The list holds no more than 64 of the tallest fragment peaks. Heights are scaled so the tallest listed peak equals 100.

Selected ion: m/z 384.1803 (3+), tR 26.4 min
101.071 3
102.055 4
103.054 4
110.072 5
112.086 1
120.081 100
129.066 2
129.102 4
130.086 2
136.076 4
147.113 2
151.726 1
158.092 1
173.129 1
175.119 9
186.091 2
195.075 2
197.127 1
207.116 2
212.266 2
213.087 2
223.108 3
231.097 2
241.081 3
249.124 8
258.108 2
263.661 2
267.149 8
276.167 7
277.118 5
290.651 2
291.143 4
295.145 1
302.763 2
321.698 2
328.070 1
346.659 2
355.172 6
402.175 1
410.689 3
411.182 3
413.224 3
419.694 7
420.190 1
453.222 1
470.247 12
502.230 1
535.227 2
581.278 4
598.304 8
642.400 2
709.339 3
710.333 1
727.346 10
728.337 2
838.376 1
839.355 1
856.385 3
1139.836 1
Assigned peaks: 175.119 is y1 +R; 276.167 is y2 +T; 413.224 is y3 +H; 207.116 is y3 2+; 470.247 is y4 +G; 598.304 is y5 +Q; 727.346 is y6 +E; 856.385 is y7 +E; 502.230 is y8 2+ +F; 295.145 is b2 +FF; 158.092 is y1-NH3; 453.222 is y4-NH3; 581.278 is y5-NH3; 290.651 is y5-H2O 2+; 291.143 is y5-NH3 2+; 709.339 is y6-H2O; 355.172 is y6-H2O 2+; 838.376 is y7-H2O; 839.355 is y7-NH3; 419.694 is y7-H2O 2+; 420.190 is y7-NH3 2+; 267.149 is a2; 249.124 is FE-CO internal; 258.108 is EQ internal; 277.118 is FE internal; 101.071 is immonium Q; 102.055 is immonium E; 110.072 is immonium H; 112.086 is immonium R-NH3; 120.081 is immonium F
Ranking:
1. FFEEQGHTR (0.99)
PTMs: none | Molecular formula: C51H71N15O16 | Calculated mass: 1149.5203 Da | Error: -1.1 ppm | Matched intensity: 78% | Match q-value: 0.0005

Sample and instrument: Proteins were cut into peptides with trypsin.